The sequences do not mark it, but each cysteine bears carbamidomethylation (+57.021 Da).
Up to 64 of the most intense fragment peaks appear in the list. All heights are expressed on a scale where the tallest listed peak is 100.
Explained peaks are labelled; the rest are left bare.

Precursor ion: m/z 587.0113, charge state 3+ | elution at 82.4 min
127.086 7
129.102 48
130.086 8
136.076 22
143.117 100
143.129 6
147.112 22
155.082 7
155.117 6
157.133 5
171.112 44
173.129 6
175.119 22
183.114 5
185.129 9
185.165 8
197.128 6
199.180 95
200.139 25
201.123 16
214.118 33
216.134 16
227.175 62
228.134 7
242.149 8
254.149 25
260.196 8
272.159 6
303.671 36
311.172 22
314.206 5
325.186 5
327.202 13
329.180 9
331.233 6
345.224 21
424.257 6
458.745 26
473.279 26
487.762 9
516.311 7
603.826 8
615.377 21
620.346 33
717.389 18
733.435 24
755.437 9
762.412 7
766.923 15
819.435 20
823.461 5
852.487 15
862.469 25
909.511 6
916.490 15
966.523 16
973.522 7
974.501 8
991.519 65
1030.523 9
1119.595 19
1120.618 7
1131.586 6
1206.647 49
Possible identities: not identified
Precursor neutral mass: 1758.012 Da

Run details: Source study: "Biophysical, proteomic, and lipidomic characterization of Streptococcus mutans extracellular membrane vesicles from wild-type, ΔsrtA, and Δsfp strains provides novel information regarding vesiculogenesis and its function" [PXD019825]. Sample species: Streptococcus mutans serotype C. Streptococcus mutans wild type and deletion mutants of sortase A and the 4'-phosphopantetheinyl transferase Sfp were compared. These runs are the proteomes of cytoplasmic membrane preparations from each strain. The design tests how the gene deletions change the membrane proteome. The sample: material: cytoplasmic membrane; medium: Terleckyj defined medium; genotype: wild type. Proteins were proteolysed with trypsin. Mass spectrometer used: Q Exactive HF.